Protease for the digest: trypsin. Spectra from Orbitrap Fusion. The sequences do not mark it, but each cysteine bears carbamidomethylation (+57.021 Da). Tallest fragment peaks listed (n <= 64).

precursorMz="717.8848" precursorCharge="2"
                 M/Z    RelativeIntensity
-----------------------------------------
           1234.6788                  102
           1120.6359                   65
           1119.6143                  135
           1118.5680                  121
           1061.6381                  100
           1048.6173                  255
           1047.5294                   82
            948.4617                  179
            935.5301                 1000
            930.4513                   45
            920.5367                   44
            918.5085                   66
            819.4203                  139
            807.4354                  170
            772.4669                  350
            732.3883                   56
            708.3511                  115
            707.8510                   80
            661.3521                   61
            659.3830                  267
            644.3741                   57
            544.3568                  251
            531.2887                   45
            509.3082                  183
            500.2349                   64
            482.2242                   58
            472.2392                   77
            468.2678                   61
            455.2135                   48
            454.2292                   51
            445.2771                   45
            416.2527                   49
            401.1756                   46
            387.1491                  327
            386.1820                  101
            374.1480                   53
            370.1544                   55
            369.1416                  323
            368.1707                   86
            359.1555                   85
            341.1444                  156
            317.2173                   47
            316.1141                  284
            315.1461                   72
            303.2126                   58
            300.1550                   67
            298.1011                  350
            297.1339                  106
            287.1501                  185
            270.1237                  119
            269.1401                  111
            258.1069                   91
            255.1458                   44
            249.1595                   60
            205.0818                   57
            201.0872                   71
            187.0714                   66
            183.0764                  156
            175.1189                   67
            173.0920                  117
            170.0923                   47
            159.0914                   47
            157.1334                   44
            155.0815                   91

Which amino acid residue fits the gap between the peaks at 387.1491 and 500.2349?
The gap is 113.0858, which matches leucine or isoleucine (L/I), residue mass 113.0841.

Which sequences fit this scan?
EADAIYIDQIRK (confidence 99%)

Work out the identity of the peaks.
173.0920: a2, 183.0764: b2-H2O, 187.0714: int(AD), 201.0872: b2, 258.1069: int(ADA), 298.1011: b3-H2O, 300.1550: int(DAI), 303.2126: y2, 316.1141: b3, 359.1555: a4, 369.1416: b4-H2O, 387.1491: b4, 468.2678: y7(2+), 472.2392: a5, 482.2242: b5-H2O, 500.2349: b5, 544.3568: y4, 659.3830: y5, 772.4669: y6, 918.5085: y7-NH3, 935.5301: y7, 1048.6173: y8, 1234.6788: y10
Looks chimeric with: QWAVESASEQAVK, charge 2, m/z 716.86; its peaks: 315.1461: b2, 317.2173: y3, 386.1820: b3, 445.2771: y4, 661.3521: y6, 732.3883: y7, 819.4203: y8, 948.4617: y9, 1047.5294: y10, 1118.5680: y11